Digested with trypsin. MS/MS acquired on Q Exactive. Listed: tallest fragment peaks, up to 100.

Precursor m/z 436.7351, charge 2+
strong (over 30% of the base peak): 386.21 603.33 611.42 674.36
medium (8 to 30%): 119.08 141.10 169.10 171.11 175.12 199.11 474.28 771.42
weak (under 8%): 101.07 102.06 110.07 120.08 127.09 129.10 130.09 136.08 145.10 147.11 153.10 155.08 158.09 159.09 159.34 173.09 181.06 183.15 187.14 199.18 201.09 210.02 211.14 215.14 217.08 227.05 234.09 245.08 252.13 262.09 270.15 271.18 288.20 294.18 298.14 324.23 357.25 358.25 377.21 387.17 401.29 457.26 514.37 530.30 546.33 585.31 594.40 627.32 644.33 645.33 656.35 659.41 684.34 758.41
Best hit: TPAEWIR
Reliability: leaning, 70%
Alternative assignments: TPAEWLR, doubtful, 30%
I/L variants: identical fragment masses.
Neutral mass: 871.456 Da
Annotated peaks, taking the likeliest candidate:
- imm. E, 102.06
- PA-CO internal, 141.10
- y1-NH3, 158.09
- imm. W, 159.09
- PA internal, 169.10
- a2, 171.11
- AE-CO internal, 173.09
- y1, 175.12
- b2, 199.11
- AE internal, 201.09
- b3-H2O, 252.13
- b3, 270.15
- y2-NH3, 271.18
- y2, 288.20
- PAE internal, 298.14
- y6(2+), 386.21
- AEW internal, 387.17
- y3-NH3, 457.26
- y3, 474.28
- y4-H2O, 585.31
- y4, 603.33
- y5-H2O, 656.35
- y5, 674.36
- y6, 771.42